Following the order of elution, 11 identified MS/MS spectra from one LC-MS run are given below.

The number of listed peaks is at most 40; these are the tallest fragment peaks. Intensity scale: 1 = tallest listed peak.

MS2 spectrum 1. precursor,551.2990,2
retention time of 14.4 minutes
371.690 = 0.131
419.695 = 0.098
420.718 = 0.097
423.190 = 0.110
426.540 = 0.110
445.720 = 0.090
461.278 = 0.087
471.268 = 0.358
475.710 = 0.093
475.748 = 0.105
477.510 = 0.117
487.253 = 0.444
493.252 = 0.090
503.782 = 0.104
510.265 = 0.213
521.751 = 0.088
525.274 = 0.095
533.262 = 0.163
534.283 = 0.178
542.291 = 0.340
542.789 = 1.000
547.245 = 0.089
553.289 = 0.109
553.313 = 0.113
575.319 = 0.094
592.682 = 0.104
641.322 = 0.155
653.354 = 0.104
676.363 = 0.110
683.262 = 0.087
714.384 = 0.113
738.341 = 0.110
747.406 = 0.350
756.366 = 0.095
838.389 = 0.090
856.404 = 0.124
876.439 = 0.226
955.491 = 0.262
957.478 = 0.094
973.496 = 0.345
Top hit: KPEATNNTVK (confident, 99%)
Modifications: none | Chemical formula: C46H80N14O17 | Residues the ladder does not order: N7-T8
Identified fragments:
371.690 = 0.131 n/a
419.695 = 0.098 n/a
420.718 = 0.097 n/a
423.190 = 0.110 n/a
426.540 = 0.110 n/a
445.720 = 0.090 n/a
461.278 = 0.087 y4+
471.268 = 0.358 n/a
475.710 = 0.093 n/a
475.748 = 0.105 n/a
477.510 = 0.117 n/a
487.253 = 0.444 y9++
493.252 = 0.090 n/a
503.782 = 0.104 n/a
510.265 = 0.213 b5-NH3+
521.751 = 0.088 n/a
525.274 = 0.095 n/a
533.262 = 0.163 n/a
534.283 = 0.178 n/a
542.291 = 0.340 p-H2O++
542.789 = 1.000 p-NH3++
547.245 = 0.089 n/a
553.289 = 0.109 n/a
553.313 = 0.113 n/a
575.319 = 0.094 y5+
592.682 = 0.104 n/a
641.322 = 0.155 b6+
653.354 = 0.104 n/a
676.363 = 0.110 y6+
683.262 = 0.087 n/a
714.384 = 0.113 n/a
738.341 = 0.110 b7-NH3+
747.406 = 0.350 y7+
756.366 = 0.095 n/a
838.389 = 0.090 b8-H2O+
856.404 = 0.124 b8+
876.439 = 0.226 y8+
955.491 = 0.262 b9+
957.478 = 0.094 n/a
973.496 = 0.345 y9+

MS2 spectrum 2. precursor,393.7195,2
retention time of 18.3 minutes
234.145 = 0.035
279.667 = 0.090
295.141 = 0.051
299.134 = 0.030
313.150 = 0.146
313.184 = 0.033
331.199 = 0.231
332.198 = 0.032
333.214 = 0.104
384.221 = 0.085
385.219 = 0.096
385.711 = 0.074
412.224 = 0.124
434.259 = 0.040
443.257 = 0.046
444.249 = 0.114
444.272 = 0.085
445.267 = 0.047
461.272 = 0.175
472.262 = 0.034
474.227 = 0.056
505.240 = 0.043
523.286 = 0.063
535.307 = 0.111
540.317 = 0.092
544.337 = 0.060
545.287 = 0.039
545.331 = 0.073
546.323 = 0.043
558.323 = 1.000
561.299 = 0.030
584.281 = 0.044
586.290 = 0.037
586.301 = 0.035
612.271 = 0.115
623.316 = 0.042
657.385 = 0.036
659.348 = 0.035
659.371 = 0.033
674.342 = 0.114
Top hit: EVPQSVK (probable, 95%)
Modifications: none | Chemical formula: C34H59N9O12 | Residues the ladder does not order: S5-K7
Identified fragments:
234.145 = 0.035 n/a
279.667 = 0.090 y5++
295.141 = 0.051 internal-PQS-H2O
299.134 = 0.030 n/a
313.150 = 0.146 internal-PQS
313.184 = 0.033 n/a
331.199 = 0.231 n/a
332.198 = 0.032 n/a
333.214 = 0.104 y3+
384.221 = 0.085 n/a
385.219 = 0.096 n/a
385.711 = 0.074 n/a
412.224 = 0.124 n/a
434.259 = 0.040 n/a
443.257 = 0.046 y4-H2O+
444.249 = 0.114 y4-NH3+
444.272 = 0.085 n/a
445.267 = 0.047 n/a
461.272 = 0.175 y4+
472.262 = 0.034 n/a
474.227 = 0.056 n/a
505.240 = 0.043 n/a
523.286 = 0.063 n/a
535.307 = 0.111 n/a
540.317 = 0.092 y5-H2O+
544.337 = 0.060 n/a
545.287 = 0.039 n/a
545.331 = 0.073 n/a
546.323 = 0.043 n/a
558.323 = 1.000 y5+
561.299 = 0.030 n/a
584.281 = 0.044 n/a
586.290 = 0.037 n/a
586.301 = 0.035 n/a
612.271 = 0.115 n/a
623.316 = 0.042 n/a
657.385 = 0.036 y6+
659.348 = 0.035 n/a
659.371 = 0.033 n/a
674.342 = 0.114 n/a

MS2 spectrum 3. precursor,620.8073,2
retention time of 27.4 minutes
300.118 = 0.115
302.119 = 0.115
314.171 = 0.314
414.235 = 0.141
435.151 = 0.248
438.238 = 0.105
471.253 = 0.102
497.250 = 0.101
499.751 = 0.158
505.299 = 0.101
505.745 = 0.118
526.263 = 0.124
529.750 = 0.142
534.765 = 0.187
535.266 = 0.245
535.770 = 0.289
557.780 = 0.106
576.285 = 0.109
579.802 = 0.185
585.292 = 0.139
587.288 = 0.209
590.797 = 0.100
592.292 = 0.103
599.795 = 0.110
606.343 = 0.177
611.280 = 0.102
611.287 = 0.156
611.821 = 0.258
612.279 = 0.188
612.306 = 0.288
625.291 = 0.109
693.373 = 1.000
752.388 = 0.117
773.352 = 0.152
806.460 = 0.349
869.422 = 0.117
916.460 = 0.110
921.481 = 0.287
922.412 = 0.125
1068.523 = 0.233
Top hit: ATM(ox)DISTGSLTK (confident, 99%)
Modifications: oxidation on M3 | Chemical formula: C50H89N13O21S | Residues the ladder does not order: G8-K12
Identified fragments:
300.118 = 0.115 n/a
302.119 = 0.115 b3-H2O+
314.171 = 0.314 n/a
414.235 = 0.141 n/a
435.151 = 0.248 b4+
438.238 = 0.105 n/a
471.253 = 0.102 n/a
497.250 = 0.101 n/a
499.751 = 0.158 n/a
505.299 = 0.101 y5+
505.745 = 0.118 n/a
526.263 = 0.124 n/a
529.750 = 0.142 n/a
534.765 = 0.187 y10++
535.266 = 0.245 y10++ isotope
535.770 = 0.289 y10++ 2nd isotope
557.780 = 0.106 n/a
576.285 = 0.109 y11-H2O++
579.802 = 0.185 n/a
585.292 = 0.139 y11++
587.288 = 0.209 n/a
590.797 = 0.100 n/a
592.292 = 0.103 n/a
599.795 = 0.110 n/a
606.343 = 0.177 y6+
611.280 = 0.102 n/a
611.287 = 0.156 n/a
611.821 = 0.258 n/a
612.279 = 0.188 n/a
612.306 = 0.288 p-NH3++
625.291 = 0.109 n/a
693.373 = 1.000 y7+
752.388 = 0.117 n/a
773.352 = 0.152 n/a
806.460 = 0.349 y8+
869.422 = 0.117 n/a
916.460 = 0.110 n/a
921.481 = 0.287 y9+
922.412 = 0.125 n/a
1068.523 = 0.233 y10+

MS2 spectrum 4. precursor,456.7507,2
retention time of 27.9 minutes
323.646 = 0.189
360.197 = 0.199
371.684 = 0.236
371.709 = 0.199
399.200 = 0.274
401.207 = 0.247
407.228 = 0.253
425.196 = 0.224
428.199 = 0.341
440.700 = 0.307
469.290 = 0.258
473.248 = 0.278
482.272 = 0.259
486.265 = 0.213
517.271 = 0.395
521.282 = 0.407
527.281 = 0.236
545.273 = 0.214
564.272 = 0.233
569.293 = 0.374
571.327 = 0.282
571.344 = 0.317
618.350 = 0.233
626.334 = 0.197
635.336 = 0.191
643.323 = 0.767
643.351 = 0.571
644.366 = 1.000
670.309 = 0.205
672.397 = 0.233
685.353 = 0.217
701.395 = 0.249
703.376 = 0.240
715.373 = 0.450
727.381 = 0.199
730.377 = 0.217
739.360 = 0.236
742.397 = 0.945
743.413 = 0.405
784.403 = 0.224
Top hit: GLVMIHDK (probable, 90%)
Modifications: none | Chemical formula: C40H69N11O11S | Residues the ladder does not order: G1-L2, M4-I5, H6-K8
Identified fragments:
323.646 = 0.189 n/a
360.197 = 0.199 n/a
371.684 = 0.236 n/a
371.709 = 0.199 n/a
399.200 = 0.274 y3+
401.207 = 0.247 n/a
407.228 = 0.253 n/a
425.196 = 0.224 n/a
428.199 = 0.341 n/a
440.700 = 0.307 n/a
469.290 = 0.258 n/a
473.248 = 0.278 n/a
482.272 = 0.259 n/a
486.265 = 0.213 n/a
517.271 = 0.395 n/a
521.282 = 0.407 n/a
527.281 = 0.236 n/a
545.273 = 0.214 n/a
564.272 = 0.233 n/a
569.293 = 0.374 n/a
571.327 = 0.282 n/a
571.344 = 0.317 n/a
618.350 = 0.233 n/a
626.334 = 0.197 n/a
635.336 = 0.191 n/a
643.323 = 0.767 y5+
643.351 = 0.571 n/a
644.366 = 1.000 n/a
670.309 = 0.205 n/a
672.397 = 0.233 n/a
685.353 = 0.217 n/a
701.395 = 0.249 n/a
703.376 = 0.240 n/a
715.373 = 0.450 n/a
727.381 = 0.199 n/a
730.377 = 0.217 n/a
739.360 = 0.236 n/a
742.397 = 0.945 y6+
743.413 = 0.405 n/a
784.403 = 0.224 n/a

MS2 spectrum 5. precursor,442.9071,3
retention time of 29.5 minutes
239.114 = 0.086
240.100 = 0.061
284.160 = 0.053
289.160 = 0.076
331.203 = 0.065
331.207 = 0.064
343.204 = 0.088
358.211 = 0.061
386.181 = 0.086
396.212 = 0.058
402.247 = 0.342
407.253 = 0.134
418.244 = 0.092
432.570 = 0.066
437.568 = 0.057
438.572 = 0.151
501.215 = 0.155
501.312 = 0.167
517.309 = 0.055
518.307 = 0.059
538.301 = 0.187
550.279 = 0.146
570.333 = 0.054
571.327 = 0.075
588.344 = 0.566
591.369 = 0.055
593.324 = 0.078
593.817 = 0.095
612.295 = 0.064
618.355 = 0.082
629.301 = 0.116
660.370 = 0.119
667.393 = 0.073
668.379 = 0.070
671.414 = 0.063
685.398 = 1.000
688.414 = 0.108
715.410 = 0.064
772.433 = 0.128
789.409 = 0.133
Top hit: KVFYEELKDR (probable, 90%)
Modifications: none | Chemical formula: C61H95N15O18 | Residues the ladder does not order: K1-V2, F3-Y4, E6-L7, K8-R10
Identified fragments:
239.114 = 0.086 n/a
240.100 = 0.061 n/a
284.160 = 0.053 n/a
289.160 = 0.076 n/a
331.203 = 0.065 n/a
331.207 = 0.064 n/a
343.204 = 0.088 n/a
358.211 = 0.061 b3-NH3+
386.181 = 0.086 n/a
396.212 = 0.058 n/a
402.247 = 0.342 n/a
407.253 = 0.134 n/a
418.244 = 0.092 y3+
432.570 = 0.066 n/a
437.568 = 0.057 n/a
438.572 = 0.151 n/a
501.215 = 0.155 n/a
501.312 = 0.167 n/a
517.309 = 0.055 n/a
518.307 = 0.059 n/a
538.301 = 0.187 b4+
550.279 = 0.146 y8++
570.333 = 0.054 n/a
571.327 = 0.075 n/a
588.344 = 0.566 n/a
591.369 = 0.055 n/a
593.324 = 0.078 n/a
593.817 = 0.095 n/a
612.295 = 0.064 n/a
618.355 = 0.082 n/a
629.301 = 0.116 n/a
660.370 = 0.119 y5+
667.393 = 0.073 n/a
668.379 = 0.070 n/a
671.414 = 0.063 n/a
685.398 = 1.000 n/a
688.414 = 0.108 n/a
715.410 = 0.064 n/a
772.433 = 0.128 n/a
789.409 = 0.133 y6+

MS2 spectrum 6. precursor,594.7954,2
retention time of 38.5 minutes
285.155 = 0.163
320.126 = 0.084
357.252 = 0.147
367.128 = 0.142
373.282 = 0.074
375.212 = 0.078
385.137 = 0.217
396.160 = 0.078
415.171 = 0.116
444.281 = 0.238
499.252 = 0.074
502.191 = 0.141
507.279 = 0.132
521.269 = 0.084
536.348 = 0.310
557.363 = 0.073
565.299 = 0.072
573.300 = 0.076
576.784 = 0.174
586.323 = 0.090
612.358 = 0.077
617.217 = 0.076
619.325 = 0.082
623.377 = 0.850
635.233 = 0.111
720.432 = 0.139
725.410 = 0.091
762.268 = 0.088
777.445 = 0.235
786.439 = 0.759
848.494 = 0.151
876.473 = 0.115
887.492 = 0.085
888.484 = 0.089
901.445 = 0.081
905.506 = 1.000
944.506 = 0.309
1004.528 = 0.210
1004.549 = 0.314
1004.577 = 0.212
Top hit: EDGTYSYILK (confident, 99%)
Modifications: none | Chemical formula: C54H81N11O19 | Residues the ladder does not order: E1-D2, I8-K10
Identified fragments:
285.155 = 0.163 n/a
320.126 = 0.084 n/a
357.252 = 0.147 n/a
367.128 = 0.142 n/a
373.282 = 0.074 y3+
375.212 = 0.078 n/a
385.137 = 0.217 b4-H2O+
396.160 = 0.078 n/a
415.171 = 0.116 n/a
444.281 = 0.238 n/a
499.252 = 0.074 n/a
502.191 = 0.141 n/a
507.279 = 0.132 n/a
521.269 = 0.084 y9-H2O++
536.348 = 0.310 y4+
557.363 = 0.073 n/a
565.299 = 0.072 n/a
573.300 = 0.076 n/a
576.784 = 0.174 n/a
586.323 = 0.090 n/a
612.358 = 0.077 n/a
617.217 = 0.076 n/a
619.325 = 0.082 n/a
623.377 = 0.850 y5+
635.233 = 0.111 b6-H2O+
720.432 = 0.139 n/a
725.410 = 0.091 n/a
762.268 = 0.088 n/a
777.445 = 0.235 n/a
786.439 = 0.759 y6+
848.494 = 0.151 n/a
876.473 = 0.115 n/a
887.492 = 0.085 y7+
888.484 = 0.089 n/a
901.445 = 0.081 n/a
905.506 = 1.000 n/a
944.506 = 0.309 y8+
1004.528 = 0.210 n/a
1004.549 = 0.314 n/a
1004.577 = 0.212 n/a

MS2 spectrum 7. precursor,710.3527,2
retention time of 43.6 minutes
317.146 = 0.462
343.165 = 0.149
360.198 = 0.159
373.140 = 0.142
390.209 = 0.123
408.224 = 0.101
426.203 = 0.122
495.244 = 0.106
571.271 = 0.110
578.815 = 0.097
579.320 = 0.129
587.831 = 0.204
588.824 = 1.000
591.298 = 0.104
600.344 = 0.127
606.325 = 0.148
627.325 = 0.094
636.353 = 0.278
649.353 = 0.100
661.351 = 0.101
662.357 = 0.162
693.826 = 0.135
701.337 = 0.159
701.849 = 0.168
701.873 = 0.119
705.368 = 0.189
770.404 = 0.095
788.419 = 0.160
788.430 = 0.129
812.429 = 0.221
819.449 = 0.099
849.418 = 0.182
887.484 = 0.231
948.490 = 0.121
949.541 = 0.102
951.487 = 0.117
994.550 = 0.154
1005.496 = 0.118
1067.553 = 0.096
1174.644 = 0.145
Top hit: EENVVDNFIANR (probable, 90%)
Modifications: none | Chemical formula: C60H94N18O22 | Source protein: 6-phosphogluconate dehydrogenase, decarboxylating (gnd, A0A4R4GHJ3) | Residues the ladder does not order: E1-V4, D6-I9, A10-R12
Identified fragments:
317.146 = 0.462 n/a
343.165 = 0.149 n/a
360.198 = 0.159 y3+
373.140 = 0.142 n/a
390.209 = 0.123 n/a
408.224 = 0.101 n/a
426.203 = 0.122 n/a
495.244 = 0.106 n/a
571.271 = 0.110 b5+
578.815 = 0.097 n/a
579.320 = 0.129 n/a
587.831 = 0.204 n/a
588.824 = 1.000 n/a
591.298 = 0.104 n/a
600.344 = 0.127 n/a
606.325 = 0.148 n/a
627.325 = 0.094 n/a
636.353 = 0.278 n/a
649.353 = 0.100 n/a
661.351 = 0.101 n/a
662.357 = 0.162 n/a
693.826 = 0.135 n/a
701.337 = 0.159 p-H2O++
701.849 = 0.168 n/a
701.873 = 0.119 n/a
705.368 = 0.189 n/a
770.404 = 0.095 n/a
788.419 = 0.160 n/a
788.430 = 0.129 n/a
812.429 = 0.221 n/a
819.449 = 0.099 n/a
849.418 = 0.182 y7+
887.484 = 0.231 n/a
948.490 = 0.121 y8+
949.541 = 0.102 n/a
951.487 = 0.117 n/a
994.550 = 0.154 n/a
1005.496 = 0.118 n/a
1067.553 = 0.096 n/a
1174.644 = 0.145 n/a

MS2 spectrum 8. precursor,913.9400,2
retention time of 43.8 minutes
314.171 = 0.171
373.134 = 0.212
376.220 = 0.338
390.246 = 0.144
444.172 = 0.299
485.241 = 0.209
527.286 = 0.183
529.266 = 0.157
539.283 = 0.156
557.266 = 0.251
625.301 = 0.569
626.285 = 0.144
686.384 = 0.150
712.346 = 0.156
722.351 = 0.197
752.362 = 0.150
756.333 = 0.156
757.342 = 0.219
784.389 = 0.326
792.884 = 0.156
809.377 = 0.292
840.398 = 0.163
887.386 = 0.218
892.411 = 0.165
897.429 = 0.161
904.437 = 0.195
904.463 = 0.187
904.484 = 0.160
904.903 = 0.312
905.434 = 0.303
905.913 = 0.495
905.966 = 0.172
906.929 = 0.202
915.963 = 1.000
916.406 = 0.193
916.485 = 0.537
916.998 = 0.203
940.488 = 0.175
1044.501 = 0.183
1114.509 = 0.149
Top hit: EGGIQVEGAVMMPAYM(ox)K (probable, 90%)
Modifications: oxidation on M16 | Chemical formula: C78H127N19O25S3 | Source protein: Trigger factor (tig, A0A5C6KD54) | Residues the ladder does not order: E1-Q5, V6-E7, G8-V10, P13-K17
Identified fragments:
314.171 = 0.171 n/a
373.134 = 0.212 n/a
376.220 = 0.338 n/a
390.246 = 0.144 n/a
444.172 = 0.299 n/a
485.241 = 0.209 b5+
527.286 = 0.183 n/a
529.266 = 0.157 n/a
539.283 = 0.156 n/a
557.266 = 0.251 n/a
625.301 = 0.569 y5+
626.285 = 0.144 n/a
686.384 = 0.150 n/a
712.346 = 0.156 n/a
722.351 = 0.197 n/a
752.362 = 0.150 b8-H2O+
756.333 = 0.156 y6+
757.342 = 0.219 n/a
784.389 = 0.326 n/a
792.884 = 0.156 n/a
809.377 = 0.292 n/a
840.398 = 0.163 y16-H2O++
887.386 = 0.218 y7+
892.411 = 0.165 n/a
897.429 = 0.161 n/a
904.437 = 0.195 n/a
904.463 = 0.187 n/a
904.484 = 0.160 n/a
904.903 = 0.312 n/a
905.434 = 0.303 n/a
905.913 = 0.495 n/a
905.966 = 0.172 n/a
906.929 = 0.202 n/a
915.963 = 1.000 n/a
916.406 = 0.193 n/a
916.485 = 0.537 n/a
916.998 = 0.203 n/a
940.488 = 0.175 b10+
1044.501 = 0.183 n/a
1114.509 = 0.149 y10+

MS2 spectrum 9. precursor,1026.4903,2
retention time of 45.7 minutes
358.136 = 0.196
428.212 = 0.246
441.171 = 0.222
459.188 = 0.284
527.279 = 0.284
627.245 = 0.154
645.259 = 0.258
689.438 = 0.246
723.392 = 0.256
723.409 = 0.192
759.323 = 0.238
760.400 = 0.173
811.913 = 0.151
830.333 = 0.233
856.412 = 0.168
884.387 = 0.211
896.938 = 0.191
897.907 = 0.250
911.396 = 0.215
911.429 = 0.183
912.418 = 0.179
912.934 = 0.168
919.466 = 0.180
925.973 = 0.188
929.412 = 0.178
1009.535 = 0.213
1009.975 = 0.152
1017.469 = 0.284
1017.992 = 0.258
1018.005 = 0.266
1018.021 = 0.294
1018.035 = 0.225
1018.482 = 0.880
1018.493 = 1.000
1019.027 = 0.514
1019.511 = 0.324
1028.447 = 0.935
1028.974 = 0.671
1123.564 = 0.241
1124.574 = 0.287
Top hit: ENNTWNAVSGEQSFELVK (probable, 90%)
Modifications: none | Chemical formula: C89H134N24O32 | Residues the ladder does not order: E1-N3, N6-A7, S9-K18
Identified fragments:
358.136 = 0.196 b3+
428.212 = 0.246 n/a
441.171 = 0.222 b4-H2O+
459.188 = 0.284 b4+
527.279 = 0.284 n/a
627.245 = 0.154 b5-H2O+
645.259 = 0.258 b5+
689.438 = 0.246 n/a
723.392 = 0.256 n/a
723.409 = 0.192 n/a
759.323 = 0.238 n/a
760.400 = 0.173 n/a
811.913 = 0.151 n/a
830.333 = 0.233 b7+
856.412 = 0.168 n/a
884.387 = 0.211 n/a
896.938 = 0.191 n/a
897.907 = 0.250 n/a
911.396 = 0.215 b8-H2O+
911.429 = 0.183 n/a
912.418 = 0.179 n/a
912.934 = 0.168 n/a
919.466 = 0.180 n/a
925.973 = 0.188 n/a
929.412 = 0.178 b8+
1009.535 = 0.213 n/a
1009.975 = 0.152 n/a
1017.469 = 0.284 p-H2O++
1017.992 = 0.258 p-NH3++
1018.005 = 0.266 n/a
1018.021 = 0.294 n/a
1018.035 = 0.225 n/a
1018.482 = 0.880 n/a
1018.493 = 1.000 n/a
1019.027 = 0.514 n/a
1019.511 = 0.324 y9-NH3+
1028.447 = 0.935 n/a
1028.974 = 0.671 n/a
1123.564 = 0.241 y10+
1124.574 = 0.287 y10+ isotope

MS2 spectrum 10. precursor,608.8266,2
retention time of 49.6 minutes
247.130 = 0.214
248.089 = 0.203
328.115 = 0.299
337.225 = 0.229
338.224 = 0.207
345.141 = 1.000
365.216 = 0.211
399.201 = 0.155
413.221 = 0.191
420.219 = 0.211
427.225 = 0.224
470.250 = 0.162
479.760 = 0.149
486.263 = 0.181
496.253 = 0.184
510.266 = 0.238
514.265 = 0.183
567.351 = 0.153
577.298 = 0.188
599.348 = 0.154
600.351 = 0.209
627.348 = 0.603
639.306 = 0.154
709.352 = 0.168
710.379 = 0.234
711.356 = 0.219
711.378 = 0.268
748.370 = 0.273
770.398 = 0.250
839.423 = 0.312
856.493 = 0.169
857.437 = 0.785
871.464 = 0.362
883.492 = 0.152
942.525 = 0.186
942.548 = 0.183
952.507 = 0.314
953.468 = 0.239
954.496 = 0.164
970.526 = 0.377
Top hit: TVGAGQITELLD (probable, 90%)
Modifications: none | Chemical formula: C52H89N13O20 | Source protein: Elongation factor Tu (tuf, A0A5C6KNL7) | Residues the ladder does not order: T1-Q6, T8-E9, L11-D12
Identified fragments:
247.130 = 0.214 y2+
248.089 = 0.203 n/a
328.115 = 0.299 n/a
337.225 = 0.229 n/a
338.224 = 0.207 n/a
345.141 = 1.000 n/a
365.216 = 0.211 n/a
399.201 = 0.155 n/a
413.221 = 0.191 n/a
420.219 = 0.211 n/a
427.225 = 0.224 n/a
470.250 = 0.162 n/a
479.760 = 0.149 n/a
486.263 = 0.181 n/a
496.253 = 0.184 b6-H2O+
510.266 = 0.238 n/a
514.265 = 0.183 b6+
567.351 = 0.153 n/a
577.298 = 0.188 n/a
599.348 = 0.154 n/a
600.351 = 0.209 n/a
627.348 = 0.603 b7+
639.306 = 0.154 n/a
709.352 = 0.168 n/a
710.379 = 0.234 b8-H2O+
711.356 = 0.219 n/a
711.378 = 0.268 n/a
748.370 = 0.273 n/a
770.398 = 0.250 n/a
839.423 = 0.312 b9-H2O+
856.493 = 0.169 n/a
857.437 = 0.785 b9+
871.464 = 0.362 n/a
883.492 = 0.152 n/a
942.525 = 0.186 a10+
942.548 = 0.183 n/a
952.507 = 0.314 b10-H2O+
953.468 = 0.239 n/a
954.496 = 0.164 n/a
970.526 = 0.377 b10+

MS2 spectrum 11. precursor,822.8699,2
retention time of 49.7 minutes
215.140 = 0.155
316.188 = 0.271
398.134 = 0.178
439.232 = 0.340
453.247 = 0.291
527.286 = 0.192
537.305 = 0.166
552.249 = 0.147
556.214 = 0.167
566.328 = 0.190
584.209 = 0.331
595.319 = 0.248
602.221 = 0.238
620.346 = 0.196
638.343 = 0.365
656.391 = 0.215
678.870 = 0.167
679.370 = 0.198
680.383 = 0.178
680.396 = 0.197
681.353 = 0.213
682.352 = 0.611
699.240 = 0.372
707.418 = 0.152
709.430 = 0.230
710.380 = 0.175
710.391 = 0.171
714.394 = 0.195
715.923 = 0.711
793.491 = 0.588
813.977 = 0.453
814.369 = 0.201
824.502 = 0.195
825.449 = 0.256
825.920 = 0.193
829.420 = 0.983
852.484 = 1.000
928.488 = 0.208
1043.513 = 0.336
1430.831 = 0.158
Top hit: ENDGWDVFSGVYTR (probable, 90%)
Modifications: none | Chemical formula: C73H101N19O25 | Residues the ladder does not order: E1-W5, G10-V11, Y12-R14
Identified fragments:
215.140 = 0.155 n/a
316.188 = 0.271 n/a
398.134 = 0.178 b4-H2O+
439.232 = 0.340 y3+
453.247 = 0.291 n/a
527.286 = 0.192 n/a
537.305 = 0.166 n/a
552.249 = 0.147 n/a
556.214 = 0.167 n/a
566.328 = 0.190 n/a
584.209 = 0.331 b5-H2O+
595.319 = 0.248 y5+
602.221 = 0.238 b5+
620.346 = 0.196 n/a
638.343 = 0.365 n/a
656.391 = 0.215 n/a
678.870 = 0.167 n/a
679.370 = 0.198 n/a
680.383 = 0.178 n/a
680.396 = 0.197 n/a
681.353 = 0.213 n/a
682.352 = 0.611 y6+
699.240 = 0.372 b6-H2O+
707.418 = 0.152 n/a
709.430 = 0.230 n/a
710.380 = 0.175 n/a
710.391 = 0.171 n/a
714.394 = 0.195 n/a
715.923 = 0.711 n/a
793.491 = 0.588 n/a
813.977 = 0.453 n/a
814.369 = 0.201 n/a
824.502 = 0.195 n/a
825.449 = 0.256 n/a
825.920 = 0.193 n/a
829.420 = 0.983 y7+
852.484 = 1.000 n/a
928.488 = 0.208 y8+
1043.513 = 0.336 y9+
1430.831 = 0.158 n/a

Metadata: Species: Phocaeicola dorei CL02T00C15. Proteolysis was carried out with trypsin. Instrument = timsTOF Pro.